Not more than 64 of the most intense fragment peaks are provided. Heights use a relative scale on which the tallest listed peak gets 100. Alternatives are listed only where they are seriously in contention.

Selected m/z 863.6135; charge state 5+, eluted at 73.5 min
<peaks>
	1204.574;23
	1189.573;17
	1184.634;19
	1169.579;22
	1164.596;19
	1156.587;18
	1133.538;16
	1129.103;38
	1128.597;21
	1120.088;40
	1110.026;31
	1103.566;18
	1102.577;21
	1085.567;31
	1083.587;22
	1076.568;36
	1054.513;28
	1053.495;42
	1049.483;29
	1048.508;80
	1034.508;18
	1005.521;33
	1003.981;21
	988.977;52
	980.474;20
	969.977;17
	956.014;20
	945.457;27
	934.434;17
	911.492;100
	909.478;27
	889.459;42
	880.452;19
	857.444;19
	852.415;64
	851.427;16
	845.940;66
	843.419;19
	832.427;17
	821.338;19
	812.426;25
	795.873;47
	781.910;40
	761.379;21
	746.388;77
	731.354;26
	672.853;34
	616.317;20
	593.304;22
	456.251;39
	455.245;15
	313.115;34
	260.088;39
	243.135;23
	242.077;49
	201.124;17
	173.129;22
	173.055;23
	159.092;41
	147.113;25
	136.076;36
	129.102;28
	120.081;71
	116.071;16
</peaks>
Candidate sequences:
#1 ARSLFDANRAELFAQSC[Carbamidomethyl]SALESWLESLQAQLHSDDYGK | confident
Modified residues: carbamidomethylation on C17
Chemical formula: C187H285N53O63S
Calculated mass: 4313.0447 Da
Error: -3.2 ppm
Bond coverage: 18 of 37
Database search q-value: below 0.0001
From protein: Spectrin beta chain (Sptbn2, Q68FG2)
Protein positions: 1376-1413
Species: Mus musculus
Observed mass: 4313.031 Da
Interpreted peaks: 120.08 imm. F; 129.10 y1-H2O; 136.08 imm. Y; 147.11 y1; 159.09 imm. W; 173.13 internal SL-CO; 201.12 internal SL; 243.14 internal EL; 593.30 b16^3; 616.32 b11^2; 672.85 b12^2; 731.35 y13^2; 746.39 b13^2; 781.91 b14^2; 795.87 y14^2; 821.34 y7; 843.42 y15-H2O^2; 845.94 b15^2; 852.42 y15^2; 880.45 b16-H2O^2; 889.46 b16^2; 934.43 y8; 945.46 y16^2; 980.47 y17-NH3^2; 988.98 y17^2; 1003.98 b18-H2O^2; 1048.51 b19^2; 1053.50 y18^2; 1085.57 b10-NH3; 1102.58 b10; 1110.03 y19^2; 1133.54 y10; 1169.58 b21^2; 1204.57 b22-NH3^2

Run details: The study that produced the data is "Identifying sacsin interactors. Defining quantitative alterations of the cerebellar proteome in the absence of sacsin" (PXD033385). Organisms in this study: Homo sapiens and Mus musculus. Recorded for this sample: strain: C57BL/6; material: cerebellum; genotype: wild type; extract: whole tissue lysate (8 M urea); method: Orbitrap Exploris 480. Digestion of the proteins employed trypsin. The peptide ions were fragmented by HCD.